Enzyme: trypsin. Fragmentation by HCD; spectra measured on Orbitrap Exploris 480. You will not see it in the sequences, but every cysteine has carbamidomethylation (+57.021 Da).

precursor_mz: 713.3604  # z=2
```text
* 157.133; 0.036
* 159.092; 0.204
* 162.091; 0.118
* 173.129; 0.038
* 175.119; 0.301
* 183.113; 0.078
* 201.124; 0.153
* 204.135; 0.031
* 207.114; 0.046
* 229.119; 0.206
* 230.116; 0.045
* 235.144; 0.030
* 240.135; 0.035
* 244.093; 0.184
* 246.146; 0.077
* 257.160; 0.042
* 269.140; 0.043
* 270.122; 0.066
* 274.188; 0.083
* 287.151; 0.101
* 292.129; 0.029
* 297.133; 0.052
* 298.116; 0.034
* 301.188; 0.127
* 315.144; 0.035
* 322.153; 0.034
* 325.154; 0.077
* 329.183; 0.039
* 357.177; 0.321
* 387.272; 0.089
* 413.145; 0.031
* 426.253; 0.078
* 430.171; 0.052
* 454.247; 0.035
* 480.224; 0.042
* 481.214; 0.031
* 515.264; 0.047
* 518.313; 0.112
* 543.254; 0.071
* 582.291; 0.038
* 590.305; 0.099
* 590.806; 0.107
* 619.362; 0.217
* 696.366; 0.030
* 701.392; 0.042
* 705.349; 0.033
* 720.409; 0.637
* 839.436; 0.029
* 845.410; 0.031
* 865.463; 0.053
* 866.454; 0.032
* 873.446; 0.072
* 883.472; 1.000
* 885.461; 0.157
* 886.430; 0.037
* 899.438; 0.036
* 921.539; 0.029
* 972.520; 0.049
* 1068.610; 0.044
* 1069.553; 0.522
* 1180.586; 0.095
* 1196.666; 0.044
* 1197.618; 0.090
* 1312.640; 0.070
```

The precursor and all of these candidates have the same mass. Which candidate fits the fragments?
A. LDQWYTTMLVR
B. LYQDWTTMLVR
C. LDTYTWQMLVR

Select A (LDQWYTTMLVR).

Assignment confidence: confident, 99%
Assigned peaks: [(159.092, "immonium W"), (175.119, "y1"), (201.124, "a2"), (229.119, "b2"), (244.093, "internal DQ"), (257.160, "y2-NH3"), (274.188, "y2"), (287.151, "internal QW-CO"), (315.144, "internal QW"), (329.183, "a3"), (357.177, "b3"), (387.272, "y3"), (430.171, "internal DQW"), (515.264, "a4"), (518.313, "y4"), (543.254, "b4"), (590.305, "y9-H2O++"), (590.806, "y9-H2O++ isotope"), (619.362, "y5"), (720.409, "y6"), (865.463, "y7-H2O"), (883.472, "y7"), (1069.553, "y8"), (1180.586, "y9-NH3"), (1197.618, "y9"), (1312.640, "y10")]